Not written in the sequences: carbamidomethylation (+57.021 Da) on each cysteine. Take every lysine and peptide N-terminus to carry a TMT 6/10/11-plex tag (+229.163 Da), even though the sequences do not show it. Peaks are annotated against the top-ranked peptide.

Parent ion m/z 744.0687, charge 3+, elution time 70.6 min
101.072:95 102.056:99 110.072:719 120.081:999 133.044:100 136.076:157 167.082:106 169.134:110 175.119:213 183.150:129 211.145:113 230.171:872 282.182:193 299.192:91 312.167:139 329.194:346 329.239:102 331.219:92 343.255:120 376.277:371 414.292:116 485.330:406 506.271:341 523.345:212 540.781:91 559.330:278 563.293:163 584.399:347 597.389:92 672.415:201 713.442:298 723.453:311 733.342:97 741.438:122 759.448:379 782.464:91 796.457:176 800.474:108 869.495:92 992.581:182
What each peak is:
immonium Q	101.072
immonium E	102.056
immonium F	120.081
immonium C(cam)	133.044
y(1)	175.119
cleaved tag	230.171
PLA internal	282.182
y(3)-NH3	312.167
y(3)	329.194
b(1)	343.255
b(2)	414.292
b(3)	485.330
b(4)	584.399
b(5)	713.442
y(7)	723.453
b(6)-H2O	782.464
b(6)	800.474
What it could be:
* IAAVESCFGASGQPLALPGR 90%
PTMs: only the fixed ones; Calculated mass: 2229.1779 Da; Precursor error: +2.9 ppm; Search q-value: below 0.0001; From protein: Pleckstrin homology domain-containing family F member 1 (Plekhf1, Q3TB82); Residues: 15-34; Precursor neutral mass: 2229.184 Da; Order not shown by the fragments: C7-Q13, P14-L17, P18-G19

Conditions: This sample is of Mus musculus origin. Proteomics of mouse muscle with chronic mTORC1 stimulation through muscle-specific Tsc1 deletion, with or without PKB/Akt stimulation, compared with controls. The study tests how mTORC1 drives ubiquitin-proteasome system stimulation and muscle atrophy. The sample: material: skeletal muscle. Enzyme: trypsin. Measured on Q Exactive HF.